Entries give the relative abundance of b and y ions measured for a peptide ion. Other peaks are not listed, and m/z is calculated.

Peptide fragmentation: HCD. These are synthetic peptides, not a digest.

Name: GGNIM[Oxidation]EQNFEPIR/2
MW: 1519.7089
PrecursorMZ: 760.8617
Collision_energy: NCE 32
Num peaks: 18
115.050 11 b2+
175.119 30 y1+
229.093 63 b3+
288.203 3 y2+
342.177 14 b4+
385.256 100 y3+
489.213 8 b5+
514.298 36 y4+
590.277 6 y9++
618.255 4 b6+
661.367 32 y5+
746.314 3 b7+
775.410 49 y6+
903.468 47 y7+
1007.425 3 b9+
1032.511 79 y8+
1179.546 46 y9+
1292.630 4 y10+

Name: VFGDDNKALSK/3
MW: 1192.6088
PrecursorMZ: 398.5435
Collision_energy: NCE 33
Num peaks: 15
147.113 94 y1+
234.145 100 y2+
247.144 6 b2+
330.706 15 y6++
347.229 24 y3+
388.219 22 y7++
418.266 51 y4+
445.733 21 y8++
474.243 58 y9++
546.361 19 y5+
547.777 26 y10++
660.404 21 y6+
775.431 28 y7+
890.458 18 y8+
947.479 50 y9+

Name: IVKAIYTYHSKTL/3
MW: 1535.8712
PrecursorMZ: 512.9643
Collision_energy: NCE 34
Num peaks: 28
132.102 43 y1+
213.160 62 b2+
233.150 54 y2+
293.171 36 y5++
341.255 4 b3+
361.245 25 y3+
374.703 13 y6++
412.292 34 b4+
425.227 15 y7++
448.277 53 y4+
506.759 41 y8++
525.376 12 b5+
545.308 4 b9++
563.301 21 y9++
585.336 70 y5+
598.819 39 y10++
652.872 4 b11++
662.867 100 y11++
688.439 6 b6+
703.396 8 b12++
712.401 25 y12++
748.399 33 y6+
789.487 6 b7+
849.446 46 y7+
952.550 4 b8+
1012.510 73 y8+
1125.594 24 y9+
1196.631 35 y10+

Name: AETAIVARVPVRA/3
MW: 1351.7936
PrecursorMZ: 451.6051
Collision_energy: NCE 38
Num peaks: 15
201.087 35 b2+
246.156 2 y2+
271.176 2 y5++
302.135 5 b3+
349.227 4 y6++
373.172 2 b4+
384.746 11 y7++
434.280 41 y8++
442.277 19 y4+
490.822 67 y9++
526.340 43 y10++
541.346 65 y5+
576.864 100 y11++
632.380 21 b12++
641.385 11 y12++

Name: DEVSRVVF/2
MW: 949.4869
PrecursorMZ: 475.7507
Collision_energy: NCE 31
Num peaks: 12
166.086 39 y1+
245.077 61 b2+
265.155 7 y2+
294.143 5 b5++
344.145 2 b3+
520.324 7 y4+
587.278 32 b5+
607.356 84 y5+
686.347 31 b6+
706.425 100 y6+
785.415 20 b7+
835.467 2 y7+

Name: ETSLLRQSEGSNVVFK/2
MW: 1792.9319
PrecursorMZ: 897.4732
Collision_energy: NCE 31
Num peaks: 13
147.113 33 y1+
294.181 100 y2+
393.250 33 y3+
492.318 10 y4+
594.796 10 b11++
651.818 29 b12++
701.352 52 b13++
832.952 14 y15++
1044.532 19 b9+
1188.585 14 b11+
1302.628 33 b12+
1401.697 24 b13+
1500.765 33 b14+